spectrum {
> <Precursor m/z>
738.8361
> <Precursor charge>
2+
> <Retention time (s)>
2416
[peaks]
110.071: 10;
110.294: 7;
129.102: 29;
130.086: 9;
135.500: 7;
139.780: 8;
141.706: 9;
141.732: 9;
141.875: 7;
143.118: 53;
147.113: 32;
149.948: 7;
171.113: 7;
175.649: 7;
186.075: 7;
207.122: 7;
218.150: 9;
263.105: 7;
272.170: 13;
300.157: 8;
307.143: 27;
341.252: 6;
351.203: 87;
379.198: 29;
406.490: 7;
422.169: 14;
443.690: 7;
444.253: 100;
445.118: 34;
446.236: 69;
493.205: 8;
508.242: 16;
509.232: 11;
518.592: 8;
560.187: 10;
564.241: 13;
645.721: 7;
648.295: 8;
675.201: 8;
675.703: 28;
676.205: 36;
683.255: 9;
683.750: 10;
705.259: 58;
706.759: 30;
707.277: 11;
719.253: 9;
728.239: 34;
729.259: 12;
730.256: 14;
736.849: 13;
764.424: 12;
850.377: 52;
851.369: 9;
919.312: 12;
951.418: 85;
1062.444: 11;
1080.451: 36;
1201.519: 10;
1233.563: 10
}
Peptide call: EPGLETGTQAADC(cam)K (0.99)
Bonds covered: 8 of 13 | Protein match: CHD9 neighbor protein (CHD9NB, A0A1B0GV96) | Residues: 26-39 | Species: Homo sapiens
Fragment ions:
129.102: y1-H2O
130.086: y1-NH3
147.113: y1
300.157: int(GLE)
307.143: y2
379.198: b4-H2O
422.169: y3
493.205: y4
508.242: b5-H2O
564.241: y5
850.377: y8
951.418: y9
1062.444: y10-H2O
1080.451: y10

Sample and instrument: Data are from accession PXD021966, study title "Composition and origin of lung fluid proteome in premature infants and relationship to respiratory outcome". Source organism: Homo sapiens. Sample details: material: tracheal aspirate; clinical group: intubated premature infant with lung injury. Peptides were produced with trypsin as the protease. Setup: Q Exactive, HCD.